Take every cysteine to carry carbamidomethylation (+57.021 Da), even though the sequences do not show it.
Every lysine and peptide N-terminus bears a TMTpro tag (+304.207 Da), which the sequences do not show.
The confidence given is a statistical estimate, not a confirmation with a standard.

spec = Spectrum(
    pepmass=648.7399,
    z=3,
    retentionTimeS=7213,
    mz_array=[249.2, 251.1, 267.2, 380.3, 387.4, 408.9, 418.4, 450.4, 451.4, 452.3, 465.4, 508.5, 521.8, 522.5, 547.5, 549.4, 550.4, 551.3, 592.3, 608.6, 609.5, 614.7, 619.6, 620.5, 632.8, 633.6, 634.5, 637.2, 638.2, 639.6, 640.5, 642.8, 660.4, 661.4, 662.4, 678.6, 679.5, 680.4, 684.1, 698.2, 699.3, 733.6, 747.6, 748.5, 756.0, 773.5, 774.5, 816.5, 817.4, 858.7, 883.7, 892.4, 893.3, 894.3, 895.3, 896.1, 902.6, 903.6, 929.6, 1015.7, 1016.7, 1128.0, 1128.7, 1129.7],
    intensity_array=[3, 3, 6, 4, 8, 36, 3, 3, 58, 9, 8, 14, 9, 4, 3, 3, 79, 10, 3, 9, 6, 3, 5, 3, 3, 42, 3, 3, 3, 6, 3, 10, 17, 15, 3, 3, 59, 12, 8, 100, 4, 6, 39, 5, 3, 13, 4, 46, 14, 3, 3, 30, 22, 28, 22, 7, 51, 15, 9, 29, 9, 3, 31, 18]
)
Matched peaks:
  451.4 y1
  550.4 y2
  679.5 y3
  816.5 y4
  408.9 y4²⁺
  929.6 y5
  465.4 y5²⁺
  521.8 y6²⁺
  756.0 y10²⁺
  547.5 b2
  660.4 b3
  773.5 b4
  902.6 b5
  1015.7 b6
  508.5 b6²⁺
  1128.7 b7
  633.6 b8²⁺
  698.2 b9²⁺
  747.6 b10²⁺
  452.3 y1 isotope
  551.3 y2 isotope
  680.4 y3 isotope
  774.5 b4 isotope
  817.4 y4 isotope
  903.6 b5 isotope
  1016.7 b6 isotope
  1129.7 b7 isotope
Top hit: ELLLEILHEVK
Estimated probability: 99%
Modified residues: only the fixed ones; Elemental formula: C78[13C]14H156N16[15N]4O24; Monoisotopic mass: 1943.1952 Da; Mass error: +1.3 ppm; Share of listed intensity explained: 74%; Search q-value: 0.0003; Protein's organism: Rattus norvegicus

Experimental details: The sample originates from Rattus norvegicus. Sample conditions: material: neurointermediate lobe of pituitary; strain: Sprague Dawley; fraction: 12. Digestion of the proteins employed trypsin. Acquired on Orbitrap Fusion Lumos with CID. Fragment masses are of low resolution, good to about 0.5 m/z.